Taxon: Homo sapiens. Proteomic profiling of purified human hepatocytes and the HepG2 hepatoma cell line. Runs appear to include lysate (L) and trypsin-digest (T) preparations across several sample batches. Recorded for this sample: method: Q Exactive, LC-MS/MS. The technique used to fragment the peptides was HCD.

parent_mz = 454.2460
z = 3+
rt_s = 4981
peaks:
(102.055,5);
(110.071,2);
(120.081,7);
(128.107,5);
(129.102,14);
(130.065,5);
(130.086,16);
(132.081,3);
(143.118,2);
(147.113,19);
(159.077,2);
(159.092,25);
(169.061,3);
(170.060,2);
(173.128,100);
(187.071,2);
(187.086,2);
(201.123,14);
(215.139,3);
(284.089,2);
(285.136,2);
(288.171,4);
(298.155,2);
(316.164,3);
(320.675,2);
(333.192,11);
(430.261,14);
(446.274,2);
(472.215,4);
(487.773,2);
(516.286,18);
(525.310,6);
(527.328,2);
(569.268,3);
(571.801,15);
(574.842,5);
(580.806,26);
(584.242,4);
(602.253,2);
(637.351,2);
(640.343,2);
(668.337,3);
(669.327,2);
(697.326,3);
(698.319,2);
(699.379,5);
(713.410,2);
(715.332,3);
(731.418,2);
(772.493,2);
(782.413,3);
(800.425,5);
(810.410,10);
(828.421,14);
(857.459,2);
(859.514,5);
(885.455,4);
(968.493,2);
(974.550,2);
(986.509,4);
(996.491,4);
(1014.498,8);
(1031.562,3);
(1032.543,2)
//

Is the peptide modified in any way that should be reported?
The answer is no.

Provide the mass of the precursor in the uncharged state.
It is 1359.716 Da, since (m/z − 1.00728) × 3 gives that value.

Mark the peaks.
{"imm E": 102.055, "y1-H2O": 129.102, "y1-NH3": 130.086, "y1": 147.113, "internal-EG-CO": 159.077, "imm W": 159.092, "internal-EG-H2O": 169.061, "a2": 173.128, "internal-EG": 187.071, "b2": 201.123, "y2-NH3": 316.164, "y2": 333.192, "y7^2": 430.261, "y3": 446.274, "y8^2": 487.773, "y9^2": 516.286, "y10-H2O^2": 571.801, "y10^2": 580.806, "y11^2": 637.351, "y7": 859.514, "y8": 974.550, "y9": 1031.562}

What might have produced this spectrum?
SLEGDSGRLLWK (confidence 99%)

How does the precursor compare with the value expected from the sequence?
From the calculated m/z, 454.2455, an error of +1.1 ppm follows.